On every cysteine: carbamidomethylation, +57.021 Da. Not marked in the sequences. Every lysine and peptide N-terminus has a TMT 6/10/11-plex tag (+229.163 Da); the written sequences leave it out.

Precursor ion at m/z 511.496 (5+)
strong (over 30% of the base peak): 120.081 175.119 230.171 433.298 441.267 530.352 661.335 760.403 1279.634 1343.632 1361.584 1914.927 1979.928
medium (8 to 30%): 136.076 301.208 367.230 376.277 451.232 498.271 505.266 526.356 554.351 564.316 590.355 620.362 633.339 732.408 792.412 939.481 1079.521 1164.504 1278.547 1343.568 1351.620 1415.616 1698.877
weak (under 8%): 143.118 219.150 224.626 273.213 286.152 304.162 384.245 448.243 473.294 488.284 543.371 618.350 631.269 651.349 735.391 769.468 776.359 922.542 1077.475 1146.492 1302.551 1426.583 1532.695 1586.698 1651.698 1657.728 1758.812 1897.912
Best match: HMYVFGDFKDVLIPGK - 99%
Modified residues: only the fixed ones
Chemical formula: C113[13C]12H192N23[15N]3O28S
Calculated monoisotopic mass: 2552.4434 Da
Matched intensity: 43%
Bond coverage: 9 of 15
Neutral mass: 2552.444 Da
Stretches of unproven order: F5-D7, F8-D10, V11-I13
Matched peaks:
120.081 → immonium F
136.076 → immonium Y
230.171 → tag ion
367.230 → b1+
376.277 → y1+
433.298 → y2+
498.271 → b2+
530.352 → y3+
620.362 → int. DFK
633.339 → a3+
661.335 → b3+
732.408 → a4+
735.391 → int. DFKD
760.403 → b4+
1079.521 → b7+
1698.877 → b10+

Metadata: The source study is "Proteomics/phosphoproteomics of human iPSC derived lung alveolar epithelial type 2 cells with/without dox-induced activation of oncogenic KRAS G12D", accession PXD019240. The sample comes from Homo sapiens. For digestion, trypsin was used. Tandem mass spectra were obtained on Q Exactive HF-X. Fragments with a clear isotope pattern were recalculated as singly charged ions.